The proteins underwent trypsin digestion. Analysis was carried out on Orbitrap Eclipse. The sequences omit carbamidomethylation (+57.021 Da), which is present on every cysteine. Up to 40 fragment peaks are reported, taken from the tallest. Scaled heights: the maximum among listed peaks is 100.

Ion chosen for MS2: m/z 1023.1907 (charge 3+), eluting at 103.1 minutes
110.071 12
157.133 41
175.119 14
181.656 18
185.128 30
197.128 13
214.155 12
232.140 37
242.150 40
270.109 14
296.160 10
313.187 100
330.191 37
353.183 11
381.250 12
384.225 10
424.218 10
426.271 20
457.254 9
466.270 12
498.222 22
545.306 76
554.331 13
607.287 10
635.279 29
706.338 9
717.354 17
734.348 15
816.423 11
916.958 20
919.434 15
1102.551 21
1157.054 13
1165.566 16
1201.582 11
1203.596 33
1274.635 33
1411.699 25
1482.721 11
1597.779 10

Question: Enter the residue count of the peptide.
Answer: It has 31 residues.

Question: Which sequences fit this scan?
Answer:
* AIQLAGLAPGDIDHVNAHATGTQVGDLAEGR: secure

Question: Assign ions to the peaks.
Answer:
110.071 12 imm. H
157.133 41 a2
175.119 14 y1
181.656 18 n/a
185.128 30 b2
197.128 13 n/a
214.155 12 internal IQ-CO
232.140 37 y2
242.150 40 internal IQ
270.109 14 internal PGD
296.160 10 b3-NH3
313.187 100 b3
330.191 37 n/a
353.183 11 n/a
381.250 12 n/a
384.225 10 n/a
424.218 10 n/a
426.271 20 b4
457.254 9 n/a
466.270 12 n/a
498.222 22 internal PGDID
545.306 76 y5
554.331 13 b6
607.287 10 n/a
635.279 29 internal PGDIDH
706.338 9 n/a
717.354 17 y7
734.348 15 n/a
816.423 11 y8
916.958 20 y18++
919.434 15 n/a
1102.551 21 y11
1157.054 13 y23-NH3++
1165.566 16 y23++
1201.582 11 n/a
1203.596 33 y12
1274.635 33 y13
1411.699 25 y14
1482.721 11 y15
1597.779 10 n/a